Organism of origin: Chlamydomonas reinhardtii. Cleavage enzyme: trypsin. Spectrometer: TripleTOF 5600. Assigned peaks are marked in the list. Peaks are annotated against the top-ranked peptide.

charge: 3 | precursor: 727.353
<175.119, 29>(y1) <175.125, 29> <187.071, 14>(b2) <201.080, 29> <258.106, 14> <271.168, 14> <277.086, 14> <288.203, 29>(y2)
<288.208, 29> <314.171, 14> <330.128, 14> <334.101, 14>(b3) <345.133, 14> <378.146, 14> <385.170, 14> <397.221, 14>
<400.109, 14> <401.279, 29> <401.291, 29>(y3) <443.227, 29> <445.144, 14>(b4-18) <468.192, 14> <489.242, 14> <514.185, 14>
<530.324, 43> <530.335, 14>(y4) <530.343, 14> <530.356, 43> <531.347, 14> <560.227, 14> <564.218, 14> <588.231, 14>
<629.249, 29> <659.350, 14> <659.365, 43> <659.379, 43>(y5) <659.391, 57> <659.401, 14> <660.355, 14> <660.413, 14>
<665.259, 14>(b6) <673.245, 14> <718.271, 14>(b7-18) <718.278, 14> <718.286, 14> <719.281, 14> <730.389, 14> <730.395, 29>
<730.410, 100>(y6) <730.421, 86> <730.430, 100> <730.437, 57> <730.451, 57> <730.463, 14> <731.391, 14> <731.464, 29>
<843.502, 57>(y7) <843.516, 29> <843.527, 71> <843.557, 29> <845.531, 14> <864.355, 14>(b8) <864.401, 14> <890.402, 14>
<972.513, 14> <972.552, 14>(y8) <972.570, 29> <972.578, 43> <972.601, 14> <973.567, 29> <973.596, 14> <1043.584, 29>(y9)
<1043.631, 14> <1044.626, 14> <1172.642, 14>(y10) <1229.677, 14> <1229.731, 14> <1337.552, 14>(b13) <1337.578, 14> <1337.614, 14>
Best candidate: DAM(+15.99)ETTAQSGEAELAEELLR
Confidence: near certain, 99%
Other contenders: none
Monoisotopic mass: 2178.9951 Da | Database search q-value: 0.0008 | From protein: Clathrin heavy chain (CHLRE_02g101400v5, A0A2K3E2B8) | Species: Chlamydomonas reinhardtii | Order not shown by the fragments: D1-A2, E4-T6, A7-Q8, S9-G10